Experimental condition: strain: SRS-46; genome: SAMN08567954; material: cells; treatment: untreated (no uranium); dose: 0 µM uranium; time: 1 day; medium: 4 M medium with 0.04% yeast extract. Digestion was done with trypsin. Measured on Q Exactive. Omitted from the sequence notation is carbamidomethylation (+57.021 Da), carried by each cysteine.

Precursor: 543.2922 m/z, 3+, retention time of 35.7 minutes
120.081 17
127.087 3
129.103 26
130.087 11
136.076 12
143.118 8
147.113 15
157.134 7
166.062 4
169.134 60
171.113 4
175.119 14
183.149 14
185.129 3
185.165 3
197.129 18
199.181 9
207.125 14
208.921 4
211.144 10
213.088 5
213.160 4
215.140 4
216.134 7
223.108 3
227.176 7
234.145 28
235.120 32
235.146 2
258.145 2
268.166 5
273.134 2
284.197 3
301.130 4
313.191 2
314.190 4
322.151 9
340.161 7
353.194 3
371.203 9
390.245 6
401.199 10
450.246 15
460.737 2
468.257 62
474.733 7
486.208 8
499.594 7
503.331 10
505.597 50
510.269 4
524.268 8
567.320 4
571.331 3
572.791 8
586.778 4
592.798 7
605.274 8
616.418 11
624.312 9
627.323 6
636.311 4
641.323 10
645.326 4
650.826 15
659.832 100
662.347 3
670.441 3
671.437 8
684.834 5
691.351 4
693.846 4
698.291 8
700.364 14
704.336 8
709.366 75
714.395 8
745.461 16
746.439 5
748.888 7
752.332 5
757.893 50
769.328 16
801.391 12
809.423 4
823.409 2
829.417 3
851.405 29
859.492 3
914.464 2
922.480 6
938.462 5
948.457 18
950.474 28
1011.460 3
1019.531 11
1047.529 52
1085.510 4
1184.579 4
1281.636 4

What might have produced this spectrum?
{"IPVAFRDDFVPHSK": 0.99}

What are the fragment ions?
120.081 F immonium; 129.103 y(1)-H2O; 130.087 y(1)-NH3; 147.113 y(1); 183.149 a(2); 211.144 b(2); 216.134 y(2)-H2O; 234.145 y(2); 268.166 PVA internal; 322.151 PHS internal; 353.194 y(3)-H2O; 371.203 y(3); 450.246 y(4)-H2O; 468.257 y(4); 505.597 y(13)+++; 567.320 y(5); 624.312 y(10)++; 650.826 y(11)-H2O++; 659.832 y(11)++; 700.364 y(12)-H2O++; 709.366 y(12)++; 714.395 y(6); 748.888 y(13)-H2O++; 757.893 y(13)++; 829.417 y(7)